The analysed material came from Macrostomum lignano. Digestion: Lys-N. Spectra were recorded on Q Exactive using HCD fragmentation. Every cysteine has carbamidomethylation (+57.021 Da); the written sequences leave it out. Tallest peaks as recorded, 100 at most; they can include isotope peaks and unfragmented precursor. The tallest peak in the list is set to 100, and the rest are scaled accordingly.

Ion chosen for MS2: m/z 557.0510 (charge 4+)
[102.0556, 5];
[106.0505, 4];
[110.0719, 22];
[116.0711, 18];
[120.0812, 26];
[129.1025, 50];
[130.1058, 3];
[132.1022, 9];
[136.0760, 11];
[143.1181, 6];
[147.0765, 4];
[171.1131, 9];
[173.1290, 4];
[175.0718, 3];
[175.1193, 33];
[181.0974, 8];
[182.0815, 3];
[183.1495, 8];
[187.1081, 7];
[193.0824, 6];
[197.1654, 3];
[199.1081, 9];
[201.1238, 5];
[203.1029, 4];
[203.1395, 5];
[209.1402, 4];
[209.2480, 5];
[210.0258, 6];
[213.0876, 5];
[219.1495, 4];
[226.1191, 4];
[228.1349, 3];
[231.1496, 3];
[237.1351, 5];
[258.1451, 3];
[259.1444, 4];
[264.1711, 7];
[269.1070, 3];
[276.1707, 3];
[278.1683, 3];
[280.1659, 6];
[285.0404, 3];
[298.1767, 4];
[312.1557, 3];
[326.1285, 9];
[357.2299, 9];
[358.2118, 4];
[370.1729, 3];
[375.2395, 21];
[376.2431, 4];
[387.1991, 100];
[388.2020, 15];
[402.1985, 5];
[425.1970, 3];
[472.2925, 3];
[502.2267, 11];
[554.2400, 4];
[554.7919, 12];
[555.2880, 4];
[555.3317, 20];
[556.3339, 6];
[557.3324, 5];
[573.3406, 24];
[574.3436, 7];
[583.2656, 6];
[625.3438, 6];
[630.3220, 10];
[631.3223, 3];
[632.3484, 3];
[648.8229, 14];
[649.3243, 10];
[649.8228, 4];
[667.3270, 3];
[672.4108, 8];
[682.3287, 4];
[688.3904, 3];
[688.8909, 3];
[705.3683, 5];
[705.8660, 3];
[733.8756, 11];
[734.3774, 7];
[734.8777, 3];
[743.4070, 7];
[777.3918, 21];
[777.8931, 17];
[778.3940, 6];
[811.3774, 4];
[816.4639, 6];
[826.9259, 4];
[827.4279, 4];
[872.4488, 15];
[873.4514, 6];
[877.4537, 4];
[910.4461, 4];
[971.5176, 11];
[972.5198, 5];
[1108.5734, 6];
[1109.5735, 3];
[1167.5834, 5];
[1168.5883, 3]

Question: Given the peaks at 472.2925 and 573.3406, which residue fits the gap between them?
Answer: The separation is 101.0481, consistent with threonine (T) at residue mass 101.0477.

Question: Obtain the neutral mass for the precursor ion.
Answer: 2224.175 Da. Working: subtract the proton mass 1.00728 from the m/z, then multiply by 4.

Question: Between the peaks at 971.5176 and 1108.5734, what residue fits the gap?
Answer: The step is 137.0558; histidine (H) has residue mass 137.0589 and matches it.

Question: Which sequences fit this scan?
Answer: KFVPTVSGLGMHVEIKDPDR
Conf.: 99%

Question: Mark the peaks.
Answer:
102.0556	imm. E
110.0719	imm. H
120.0812	imm. F
143.1181	internal GL-28
171.1131	internal GL
173.1290	internal TV-28
175.1193	y(1)
181.0974	internal PT-18
187.1081	internal VS
199.1081	internal PT
201.1238	internal TV
209.1402	internal HV-28
213.0876	internal DP
228.1349	b(4)-17(2+)
237.1351	internal HV
258.1451	internal SGL
259.1444	b(2)-17
269.1070	internal MH
276.1707	b(2)
278.1683	b(5)-18(2+)
280.1659	internal VPT-18
298.1767	internal VPT
326.1285	internal GMH
357.2299	b(3)-18
358.2118	b(3)-17
370.1729	y(3)-17
375.2395	b(3)
376.2431	b(3) iso1
387.1991	y(3)
388.2020	y(3) iso1
425.1970	internal GMHV
472.2925	b(4)
502.2267	y(4)
554.7919	y(9)(2+)
555.3317	b(5)-18
556.3339	b(5)-18 iso1
557.3324	b(5)-18 iso2
573.3406	b(5)
574.3436	b(5) iso1
630.3220	y(5)
631.3223	y(5) iso1
648.8229	y(11)(2+)
649.3243	y(11)(2+) iso1
649.8228	y(11)(2+) iso2
672.4108	b(6)
705.3683	y(12)(2+)
705.8660	y(12)(2+) iso1
733.8756	y(13)(2+)
734.3774	y(13)(2+) iso1
734.8777	y(13)(2+) iso2
743.4070	y(6)
777.3918	y(14)(2+)
777.8931	y(14)(2+) iso1
778.3940	y(14)(2+) iso2
816.4639	b(8)
826.9259	y(15)(2+)
827.4279	y(15)(2+) iso1
872.4488	y(7)
873.4514	y(7) iso1
877.4537	y(16)(2+)
971.5176	y(8)
972.5198	y(8) iso1
1108.5734	y(9)
1109.5735	y(9) iso1

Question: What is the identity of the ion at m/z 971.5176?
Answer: The peak at m/z 971.5176 is y(8): the last 8 residues (VEIKDPDR), charge 1+.

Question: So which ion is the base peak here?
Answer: m/z 387.1991 is assigned as y(3), that is, the last 3 residues (PDR), charge 1+.

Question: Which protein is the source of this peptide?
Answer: GOLD domain-containing protein (A0A1I8I6E7), residues 43 to 62; the same sequence is also encoded elsewhere (other genes: 4).

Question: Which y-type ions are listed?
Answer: y1, y3, y4, y5, y6, y7, y8, y9, y11, y12, y13, y14, y15 and y16.